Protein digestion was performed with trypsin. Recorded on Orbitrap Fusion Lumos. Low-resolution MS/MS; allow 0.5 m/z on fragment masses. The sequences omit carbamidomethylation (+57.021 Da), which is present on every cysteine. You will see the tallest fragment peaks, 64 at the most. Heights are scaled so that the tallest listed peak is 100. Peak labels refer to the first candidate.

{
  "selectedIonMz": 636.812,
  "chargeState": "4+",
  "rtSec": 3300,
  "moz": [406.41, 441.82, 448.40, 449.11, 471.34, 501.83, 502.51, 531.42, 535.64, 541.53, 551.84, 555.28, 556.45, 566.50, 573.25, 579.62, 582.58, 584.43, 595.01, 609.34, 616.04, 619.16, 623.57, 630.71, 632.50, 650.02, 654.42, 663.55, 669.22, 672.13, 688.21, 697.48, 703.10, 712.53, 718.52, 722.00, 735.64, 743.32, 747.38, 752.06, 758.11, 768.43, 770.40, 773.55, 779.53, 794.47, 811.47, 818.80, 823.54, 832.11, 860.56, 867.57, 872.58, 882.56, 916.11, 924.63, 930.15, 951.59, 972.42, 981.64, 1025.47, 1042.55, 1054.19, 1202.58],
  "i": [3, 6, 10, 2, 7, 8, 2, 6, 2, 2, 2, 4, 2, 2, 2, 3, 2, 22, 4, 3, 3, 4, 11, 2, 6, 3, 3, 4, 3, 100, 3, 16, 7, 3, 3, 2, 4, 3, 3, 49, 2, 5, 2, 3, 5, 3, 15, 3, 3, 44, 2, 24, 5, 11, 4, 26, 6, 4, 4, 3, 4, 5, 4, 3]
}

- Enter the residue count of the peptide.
  Peptide length = 23 residues.

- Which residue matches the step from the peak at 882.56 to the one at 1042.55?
  Subtraction gives 159.99, which matches the residue mass of cysteine (C) with carbamidomethylation (160.03).

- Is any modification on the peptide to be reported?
  No, none to report.

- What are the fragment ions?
  y5 531.42 | y7 747.38 | y11(2+) 623.57 | y12(2+) 672.13 | y12(3+) 448.40 | y13(2+) 752.06 | y14(2+) 832.11 | y15(2+) 867.57 | y16(2+) 924.63 | b5 471.34 | b6 584.43 | b7 697.48 | b8 811.47 | b9 882.56 | b10 1042.55 | b11 1202.58 | b8-NH3 794.47

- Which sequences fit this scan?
  KGDGILLNACCPGWVRTDMAGPR (confidence 99%)

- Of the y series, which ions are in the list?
  y5, y7, y11, y12, y13, y14, y15 and y16.

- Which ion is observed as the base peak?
  m/z 672.13 is y12(2+): the last 12 residues (PGWVRTDMAGPR), charge 2+.

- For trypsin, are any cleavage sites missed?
  It contains 2, located after K1 and R16.